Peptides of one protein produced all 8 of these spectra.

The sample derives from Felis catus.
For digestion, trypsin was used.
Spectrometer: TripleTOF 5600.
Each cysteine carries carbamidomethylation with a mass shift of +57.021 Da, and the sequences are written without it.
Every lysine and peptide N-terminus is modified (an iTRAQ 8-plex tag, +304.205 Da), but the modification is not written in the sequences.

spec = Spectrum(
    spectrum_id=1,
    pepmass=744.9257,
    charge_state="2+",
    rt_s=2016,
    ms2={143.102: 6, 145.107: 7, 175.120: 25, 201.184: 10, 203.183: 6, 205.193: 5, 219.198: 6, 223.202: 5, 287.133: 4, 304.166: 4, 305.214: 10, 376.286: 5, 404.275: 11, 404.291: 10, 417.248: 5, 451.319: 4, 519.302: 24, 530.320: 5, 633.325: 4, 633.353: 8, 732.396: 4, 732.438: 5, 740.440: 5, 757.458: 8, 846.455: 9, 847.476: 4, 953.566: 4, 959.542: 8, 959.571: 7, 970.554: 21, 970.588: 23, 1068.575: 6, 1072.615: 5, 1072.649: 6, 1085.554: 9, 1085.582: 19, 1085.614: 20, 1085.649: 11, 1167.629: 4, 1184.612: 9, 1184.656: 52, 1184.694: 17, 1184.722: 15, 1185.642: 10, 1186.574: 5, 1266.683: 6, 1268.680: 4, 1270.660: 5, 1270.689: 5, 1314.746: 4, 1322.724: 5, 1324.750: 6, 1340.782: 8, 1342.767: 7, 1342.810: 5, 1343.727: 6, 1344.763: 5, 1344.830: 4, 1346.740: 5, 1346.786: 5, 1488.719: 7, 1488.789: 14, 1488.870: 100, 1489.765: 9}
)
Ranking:
1) VDNVNIIIER - very strong
Labelled peaks:
m/z 175.120: y1+
m/z 519.302: b2+
m/z 970.554: y8+
m/z 1085.582: y9+
m/z 404.275: b1+
m/z 846.455: b5+
m/z 757.458: y6+
m/z 633.353: b3+
m/z 959.542: b6+
m/z 1068.575: y9-NH3+
m/z 417.248: y3+
m/z 530.320: y4+
m/z 376.286: a1+
m/z 1072.615: b7+
m/z 740.440: y6-NH3+
m/z 287.133: y2-NH3+
m/z 1314.746: b9+
m/z 304.166: y2+

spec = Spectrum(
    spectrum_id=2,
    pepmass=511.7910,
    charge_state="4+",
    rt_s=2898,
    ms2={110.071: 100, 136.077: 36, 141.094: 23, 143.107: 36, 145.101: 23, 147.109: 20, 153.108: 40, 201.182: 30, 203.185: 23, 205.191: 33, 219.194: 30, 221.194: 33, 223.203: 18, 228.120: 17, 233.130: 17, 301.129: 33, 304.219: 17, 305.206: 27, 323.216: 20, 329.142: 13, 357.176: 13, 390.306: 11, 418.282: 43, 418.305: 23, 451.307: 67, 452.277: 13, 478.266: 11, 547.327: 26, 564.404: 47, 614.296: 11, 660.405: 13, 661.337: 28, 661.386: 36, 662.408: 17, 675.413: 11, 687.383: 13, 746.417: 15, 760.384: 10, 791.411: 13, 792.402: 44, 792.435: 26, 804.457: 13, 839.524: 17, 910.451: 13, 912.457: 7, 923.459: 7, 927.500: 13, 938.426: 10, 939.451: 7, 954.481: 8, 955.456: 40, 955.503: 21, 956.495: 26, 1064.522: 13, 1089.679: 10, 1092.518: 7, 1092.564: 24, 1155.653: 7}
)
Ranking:
1) LENMYHLFQLK - very strong
Labelled peaks:
m/z 110.071: immonium H
m/z 564.404: y2+
m/z 136.077: immonium Y
m/z 661.386: b3+
m/z 792.435: b4+
m/z 1092.564: b6+
m/z 418.305: b1+
m/z 955.503: b5+
m/z 839.524: y4+
m/z 927.500: a5+
m/z 390.306: a1+
m/z 1089.679: y6+

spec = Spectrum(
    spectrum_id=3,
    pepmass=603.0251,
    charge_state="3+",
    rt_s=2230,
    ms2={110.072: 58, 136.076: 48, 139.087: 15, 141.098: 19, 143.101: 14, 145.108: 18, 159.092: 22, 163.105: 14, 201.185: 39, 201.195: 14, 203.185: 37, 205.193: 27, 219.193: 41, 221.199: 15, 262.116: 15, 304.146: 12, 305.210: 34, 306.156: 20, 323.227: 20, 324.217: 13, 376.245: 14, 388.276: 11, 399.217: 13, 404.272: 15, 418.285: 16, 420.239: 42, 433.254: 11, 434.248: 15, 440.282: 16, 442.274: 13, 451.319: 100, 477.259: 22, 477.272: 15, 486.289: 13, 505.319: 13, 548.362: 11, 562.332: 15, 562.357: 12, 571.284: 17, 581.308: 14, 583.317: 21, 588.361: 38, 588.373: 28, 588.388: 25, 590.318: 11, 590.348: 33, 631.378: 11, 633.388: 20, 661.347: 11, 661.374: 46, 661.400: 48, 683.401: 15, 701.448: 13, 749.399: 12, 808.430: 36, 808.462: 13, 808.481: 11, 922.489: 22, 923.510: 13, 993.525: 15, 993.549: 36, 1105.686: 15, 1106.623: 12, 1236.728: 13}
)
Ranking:
1) DGLAFNALIHK - very strong
Labelled peaks:
m/z 451.319: y1+
m/z 110.072: immonium H
m/z 661.374: b4+
m/z 420.239: b1+
m/z 305.210: tag ion
m/z 590.348: b3+
m/z 588.373: y2+
m/z 922.489: b6+
m/z 477.259: b2+
m/z 633.388: a4+
m/z 993.525: b7+
m/z 701.448: y3+
m/z 808.462: b5+
m/z 1106.623: b8+
m/z 562.357: a3+

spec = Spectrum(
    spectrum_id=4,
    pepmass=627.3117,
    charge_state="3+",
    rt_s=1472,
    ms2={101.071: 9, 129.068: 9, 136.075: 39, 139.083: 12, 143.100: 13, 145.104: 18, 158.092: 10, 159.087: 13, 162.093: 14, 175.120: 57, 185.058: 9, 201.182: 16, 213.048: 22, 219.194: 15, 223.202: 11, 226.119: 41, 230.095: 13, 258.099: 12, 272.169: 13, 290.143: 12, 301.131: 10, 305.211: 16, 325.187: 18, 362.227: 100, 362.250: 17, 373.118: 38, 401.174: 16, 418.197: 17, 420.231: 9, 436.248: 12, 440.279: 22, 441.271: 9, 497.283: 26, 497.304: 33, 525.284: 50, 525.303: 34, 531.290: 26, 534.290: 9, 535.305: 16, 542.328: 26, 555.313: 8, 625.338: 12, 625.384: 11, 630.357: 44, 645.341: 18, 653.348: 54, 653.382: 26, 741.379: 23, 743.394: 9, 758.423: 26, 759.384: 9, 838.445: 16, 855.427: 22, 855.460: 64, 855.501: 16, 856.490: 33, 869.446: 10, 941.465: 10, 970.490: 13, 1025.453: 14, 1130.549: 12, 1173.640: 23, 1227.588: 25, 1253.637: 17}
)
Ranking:
1) GYQPCDPQVIQDR - very strong
Labelled peaks:
m/z 362.227: b1+
m/z 855.460: y7+
m/z 175.120: y1+
m/z 653.348: b3+
m/z 630.357: y5+
m/z 226.119: internal QP
m/z 136.075: immonium Y
m/z 373.118: internal PCD
m/z 525.303: b2+
m/z 497.304: a2+
m/z 531.290: y4+
m/z 758.423: y6+
m/z 1227.588: y10+
m/z 741.379: y6-NH3+
m/z 325.187: internal PQV
m/z 418.197: y3+
m/z 305.211: tag ion
m/z 838.445: y7-NH3+
m/z 401.174: y3-NH3+
m/z 1025.453: b6+
m/z 970.490: y8+
m/z 290.143: y2+
m/z 158.092: y1-NH3+
m/z 101.071: immonium Q

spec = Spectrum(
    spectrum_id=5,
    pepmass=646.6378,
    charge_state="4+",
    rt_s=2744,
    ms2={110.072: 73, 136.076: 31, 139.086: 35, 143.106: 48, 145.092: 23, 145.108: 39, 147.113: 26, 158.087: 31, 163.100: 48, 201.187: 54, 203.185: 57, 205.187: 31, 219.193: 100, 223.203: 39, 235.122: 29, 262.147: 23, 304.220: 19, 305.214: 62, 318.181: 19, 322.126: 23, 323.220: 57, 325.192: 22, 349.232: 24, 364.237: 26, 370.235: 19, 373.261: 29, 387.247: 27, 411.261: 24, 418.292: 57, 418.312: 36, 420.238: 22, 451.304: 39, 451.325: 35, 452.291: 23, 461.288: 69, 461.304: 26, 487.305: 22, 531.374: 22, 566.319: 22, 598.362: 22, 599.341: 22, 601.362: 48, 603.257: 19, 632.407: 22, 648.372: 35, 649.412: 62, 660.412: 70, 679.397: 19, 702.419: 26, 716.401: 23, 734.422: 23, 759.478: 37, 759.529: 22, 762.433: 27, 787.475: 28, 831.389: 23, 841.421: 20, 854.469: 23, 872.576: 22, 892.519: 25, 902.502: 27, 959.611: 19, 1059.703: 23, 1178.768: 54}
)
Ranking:
1) LLEVLSGEM(ox)LPKPTK - very strong
Labelled peaks:
m/z 660.412: b3+
m/z 649.412: y3+
m/z 418.292: b1+
m/z 1178.768: y5+
m/z 759.478: b4+
m/z 451.325: y1+
m/z 531.374: b2+
m/z 872.576: b5+
m/z 959.611: b6+

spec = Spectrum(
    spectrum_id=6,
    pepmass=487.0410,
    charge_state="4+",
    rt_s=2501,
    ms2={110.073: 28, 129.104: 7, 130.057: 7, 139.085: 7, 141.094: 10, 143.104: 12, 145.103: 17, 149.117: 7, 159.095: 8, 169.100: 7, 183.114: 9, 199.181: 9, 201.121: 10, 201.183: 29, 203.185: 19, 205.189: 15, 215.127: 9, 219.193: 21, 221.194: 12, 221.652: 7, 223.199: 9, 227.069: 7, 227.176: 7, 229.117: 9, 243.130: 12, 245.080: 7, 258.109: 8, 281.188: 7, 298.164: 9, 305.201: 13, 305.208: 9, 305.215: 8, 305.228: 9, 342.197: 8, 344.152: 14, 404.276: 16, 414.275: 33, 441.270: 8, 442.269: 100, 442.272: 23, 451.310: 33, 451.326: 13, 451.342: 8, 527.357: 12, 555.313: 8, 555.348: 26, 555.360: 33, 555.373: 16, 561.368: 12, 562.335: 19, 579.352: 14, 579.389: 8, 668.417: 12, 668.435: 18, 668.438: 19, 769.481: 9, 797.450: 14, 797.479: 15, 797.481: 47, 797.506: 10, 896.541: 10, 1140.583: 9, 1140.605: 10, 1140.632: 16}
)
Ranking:
1) HLLEVEDLLQK - very strong
Labelled peaks:
m/z 797.481: b4+
m/z 414.275: a1+
m/z 555.360: b2+
m/z 110.073: immonium H
m/z 442.272: b1+
m/z 668.438: b3+
m/z 1140.632: b7+
m/z 451.326: y1+
m/z 527.357: a2+
m/z 561.368: y2-H2O+
m/z 896.541: b5+
m/z 305.215: tag ion

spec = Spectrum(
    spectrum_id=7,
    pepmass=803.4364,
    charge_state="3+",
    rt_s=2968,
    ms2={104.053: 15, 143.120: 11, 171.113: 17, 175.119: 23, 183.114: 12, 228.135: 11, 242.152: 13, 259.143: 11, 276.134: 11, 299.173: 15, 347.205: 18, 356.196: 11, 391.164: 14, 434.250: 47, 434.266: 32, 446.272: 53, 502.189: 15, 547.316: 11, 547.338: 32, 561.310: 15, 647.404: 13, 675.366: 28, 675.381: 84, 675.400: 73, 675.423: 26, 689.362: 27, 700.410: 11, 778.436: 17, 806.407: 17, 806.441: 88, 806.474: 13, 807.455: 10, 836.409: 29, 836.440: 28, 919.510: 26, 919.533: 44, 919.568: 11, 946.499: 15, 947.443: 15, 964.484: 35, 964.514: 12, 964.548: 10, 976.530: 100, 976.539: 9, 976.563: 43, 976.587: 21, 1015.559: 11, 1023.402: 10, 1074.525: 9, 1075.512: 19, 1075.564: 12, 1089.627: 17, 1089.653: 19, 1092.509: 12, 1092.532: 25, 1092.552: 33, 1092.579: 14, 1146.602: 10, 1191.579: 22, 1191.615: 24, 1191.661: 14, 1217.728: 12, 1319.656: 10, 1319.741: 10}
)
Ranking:
1) ELQMLGLQVQQFQDVATR - very strong
Labelled peaks:
m/z 806.441: b4+
m/z 675.400: b3+
m/z 446.272: y4+
m/z 434.250: b1+
m/z 919.533: b5+
m/z 964.484: y8+
m/z 1092.552: y9+
m/z 547.338: b2+
m/z 836.440: y7+
m/z 689.362: y6+
m/z 1191.615: y10+
m/z 175.119: y1+
m/z 1075.512: y9-NH3+
m/z 347.205: y3+
m/z 171.113: internal LG
m/z 1089.627: b7+
m/z 947.443: y8-NH3+
m/z 299.173: internal GLQ
m/z 104.053: immonium M
m/z 561.310: y5+
m/z 391.164: internal FQD
m/z 647.404: a3+
m/z 242.152: internal LQ
m/z 276.134: internal QF
m/z 259.143: y2-NH3+
m/z 228.135: internal QV
m/z 356.196: internal QVQ
m/z 143.120: internal LG-CO
m/z 1319.656: y11+
m/z 1074.525: y9-H2O+
m/z 976.539: b6+

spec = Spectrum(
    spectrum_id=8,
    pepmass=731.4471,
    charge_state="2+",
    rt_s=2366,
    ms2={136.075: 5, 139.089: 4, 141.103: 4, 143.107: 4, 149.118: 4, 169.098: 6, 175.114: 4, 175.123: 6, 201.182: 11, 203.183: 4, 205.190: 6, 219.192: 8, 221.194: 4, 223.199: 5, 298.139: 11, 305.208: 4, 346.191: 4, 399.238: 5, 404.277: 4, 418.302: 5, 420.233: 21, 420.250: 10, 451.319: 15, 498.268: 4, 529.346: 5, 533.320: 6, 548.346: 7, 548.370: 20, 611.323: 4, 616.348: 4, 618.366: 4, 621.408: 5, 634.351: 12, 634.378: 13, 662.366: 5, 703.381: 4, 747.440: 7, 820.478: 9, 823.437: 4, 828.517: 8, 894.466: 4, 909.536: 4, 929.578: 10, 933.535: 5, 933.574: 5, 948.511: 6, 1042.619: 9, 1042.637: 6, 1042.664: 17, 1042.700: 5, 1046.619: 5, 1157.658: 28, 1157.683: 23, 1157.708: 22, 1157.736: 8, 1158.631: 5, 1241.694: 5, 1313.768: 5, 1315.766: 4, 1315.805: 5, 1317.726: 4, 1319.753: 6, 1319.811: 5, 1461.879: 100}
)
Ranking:
1) DLTSVLILQR - very strong
Labelled peaks:
m/z 420.233: b1+
m/z 1042.664: y9+
m/z 634.378: b3+
m/z 929.578: y8+
m/z 820.478: b5+
m/z 828.517: y7+
m/z 533.320: b2+
m/z 529.346: y4+
m/z 1046.619: b7+
m/z 933.574: b6+
m/z 399.238: y3-NH3+
m/z 703.381: b4-H2O+

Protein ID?
Spectrin beta chain (SPTB, A0ABI8ABE0).